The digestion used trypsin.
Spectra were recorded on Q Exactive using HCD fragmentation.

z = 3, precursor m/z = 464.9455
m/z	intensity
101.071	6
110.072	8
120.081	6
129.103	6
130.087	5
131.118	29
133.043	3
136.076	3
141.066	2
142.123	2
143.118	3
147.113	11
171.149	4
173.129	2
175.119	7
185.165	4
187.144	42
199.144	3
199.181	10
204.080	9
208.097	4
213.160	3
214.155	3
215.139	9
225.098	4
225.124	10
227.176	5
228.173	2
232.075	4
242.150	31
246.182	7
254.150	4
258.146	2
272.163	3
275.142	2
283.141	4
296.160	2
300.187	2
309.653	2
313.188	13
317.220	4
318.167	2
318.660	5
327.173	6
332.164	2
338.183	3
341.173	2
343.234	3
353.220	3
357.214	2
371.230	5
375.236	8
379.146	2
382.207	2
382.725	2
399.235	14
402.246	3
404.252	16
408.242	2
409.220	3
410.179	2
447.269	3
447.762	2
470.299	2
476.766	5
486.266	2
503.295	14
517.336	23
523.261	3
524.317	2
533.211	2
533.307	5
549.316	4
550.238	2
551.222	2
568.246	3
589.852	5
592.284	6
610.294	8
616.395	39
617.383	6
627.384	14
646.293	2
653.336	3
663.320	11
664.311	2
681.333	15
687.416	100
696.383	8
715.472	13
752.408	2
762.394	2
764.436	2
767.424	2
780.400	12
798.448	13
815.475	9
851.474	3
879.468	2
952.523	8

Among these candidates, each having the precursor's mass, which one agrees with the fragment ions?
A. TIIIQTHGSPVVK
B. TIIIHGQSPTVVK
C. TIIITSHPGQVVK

Answer: C, TIIITSHPGQVVK. Count the b and y ions that match: 8 for A, 10 for B and 12 for C.

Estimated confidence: secure
Interpreted peaks: 101.071 (imm Q) | 110.072 (imm H) | 129.103 (y(1)-H2O) | 130.087 (y(1)-NH3) | 147.113 (y(1)) | 173.129 (y(3)++) | 187.144 (a(2)) | 215.139 (b(2)) | 228.173 (y(2)-H2O) | 246.182 (y(2)) | 382.725 (y(7)++) | 476.766 (y(9)++) | 533.307 (y(10)++) | 589.852 (y(11)++) | 627.384 (y(6)) | 764.436 (y(7)) | 851.474 (y(8)) | 952.523 (y(9))
Another precursor seems to contribute: LSHANSAVVLSAVK, 3+, precursor 465.94. Ions: 317.220 (y(3)) | 338.183 (b(3)) | 404.252 (y(4)) | 409.220 (b(4)) | 517.336 (y(5)) | 523.261 (b(5)) | 610.294 (b(6)) | 681.333 (b(7)) | 715.472 (y(7)) | 780.400 (b(8)) | 879.468 (b(9))